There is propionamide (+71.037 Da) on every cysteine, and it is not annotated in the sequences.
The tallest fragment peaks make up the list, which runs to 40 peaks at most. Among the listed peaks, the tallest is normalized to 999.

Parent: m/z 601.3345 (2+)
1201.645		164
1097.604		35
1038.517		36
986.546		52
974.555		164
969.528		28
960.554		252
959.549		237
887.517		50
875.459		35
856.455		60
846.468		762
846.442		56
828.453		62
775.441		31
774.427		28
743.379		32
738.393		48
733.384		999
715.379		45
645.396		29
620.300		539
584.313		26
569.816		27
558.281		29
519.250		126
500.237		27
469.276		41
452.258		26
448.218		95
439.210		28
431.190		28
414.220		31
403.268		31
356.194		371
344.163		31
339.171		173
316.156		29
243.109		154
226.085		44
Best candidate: NQLILTASADR
Match confidence: 99%
PTMs: none
Formula: C50H88N16O18
Bonds covered: 6 of 10
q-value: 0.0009
Protein's organism: Homo sapiens
Neutral mass: 1200.654 Da
Stretches of unproven order: N1-Q2, S8-R11
Peak labels: {"448.218": "y4", "519.250": "y5 +A", "620.300": "y6 +T", "733.384": "y7 +L", "846.468": "y8 +I", "959.549": "y9 +L", "243.109": "b2 +NQ", "356.194": "b3 +L", "469.276": "b4 +I", "344.163": "y3-17", "431.190": "y4-17", "715.379": "y7-18", "828.453": "y8-18", "226.085": "b2-17", "339.171": "b3-17", "452.258": "b4-17", "960.554": "y9 13C"}

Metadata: The biological source of the sample is Homo sapiens. Sample conditions: material: cerebral cortex; clinical group: chronic traumatic encephalopathy; extract: sarkosyl-insoluble fraction. Proteins were cut into peptides with trypsin. The instrument in this experiment was timsTOF Pro.